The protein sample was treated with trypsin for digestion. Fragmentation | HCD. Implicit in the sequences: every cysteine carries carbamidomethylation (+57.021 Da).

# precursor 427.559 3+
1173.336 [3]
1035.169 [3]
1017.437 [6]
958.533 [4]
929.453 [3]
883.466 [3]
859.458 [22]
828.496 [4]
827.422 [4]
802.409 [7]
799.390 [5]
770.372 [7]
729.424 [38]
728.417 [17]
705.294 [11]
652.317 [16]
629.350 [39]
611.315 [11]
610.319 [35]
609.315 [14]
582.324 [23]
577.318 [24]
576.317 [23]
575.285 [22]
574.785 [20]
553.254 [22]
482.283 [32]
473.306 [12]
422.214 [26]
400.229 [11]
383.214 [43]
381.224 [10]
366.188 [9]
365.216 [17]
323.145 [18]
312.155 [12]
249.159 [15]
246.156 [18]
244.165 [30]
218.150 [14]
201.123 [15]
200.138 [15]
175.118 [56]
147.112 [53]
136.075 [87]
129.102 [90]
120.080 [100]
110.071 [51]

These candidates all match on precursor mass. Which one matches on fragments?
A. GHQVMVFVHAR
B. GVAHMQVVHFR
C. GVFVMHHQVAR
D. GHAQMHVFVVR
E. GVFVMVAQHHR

A; GHQVMVFVHAR. Totals of matched b and y ions: 13 for A, 1 for B, 2 for C, 1 for D and 1 for E.

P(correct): 0.99
Fragment ions: immonium H (110.071), immonium F (120.080), y1 (175.118), y2 (246.156), b3 (323.145), y3-NH3 (366.188), y3 (383.214), b4 (422.214), y4 (482.283), b5 (553.254), y5 (629.350), b6 (652.317), y6 (728.417), b7 (799.390), y7 (859.458), y8 (958.533)